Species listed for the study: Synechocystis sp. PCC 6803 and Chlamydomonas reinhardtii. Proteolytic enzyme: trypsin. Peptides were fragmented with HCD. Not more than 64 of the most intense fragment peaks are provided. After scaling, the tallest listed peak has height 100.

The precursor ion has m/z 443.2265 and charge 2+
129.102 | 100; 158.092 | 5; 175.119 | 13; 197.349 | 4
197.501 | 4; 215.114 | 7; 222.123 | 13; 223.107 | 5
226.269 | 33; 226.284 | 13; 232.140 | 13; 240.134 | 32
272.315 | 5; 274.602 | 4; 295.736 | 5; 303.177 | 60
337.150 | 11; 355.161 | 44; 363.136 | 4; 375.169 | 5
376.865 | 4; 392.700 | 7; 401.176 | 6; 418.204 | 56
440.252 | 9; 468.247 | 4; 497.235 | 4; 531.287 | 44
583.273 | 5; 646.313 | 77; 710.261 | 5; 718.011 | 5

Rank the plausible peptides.
[-17.0265]-QKDLDAGR
Probability correct: 0.99

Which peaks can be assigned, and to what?
158.092 -> y1-NH3, 175.119 -> y1, 215.114 -> y2-NH3, 222.123 -> b2-H2O, 223.107 -> b2-NH3, 232.140 -> y2, 240.134 -> b2, 303.177 -> y3, 337.150 -> b3-H2O, 355.161 -> b3, 401.176 -> y4-NH3, 418.204 -> y4, 440.252 -> a4, 468.247 -> b4, 531.287 -> y5, 583.273 -> b5, 646.313 -> y6

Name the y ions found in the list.
y1, y2, y3, y4, y5 and y6.

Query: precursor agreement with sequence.
The mass error is +3.7 ppm, as the calculated m/z is 443.2249.

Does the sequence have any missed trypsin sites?
The count is 1, after K2.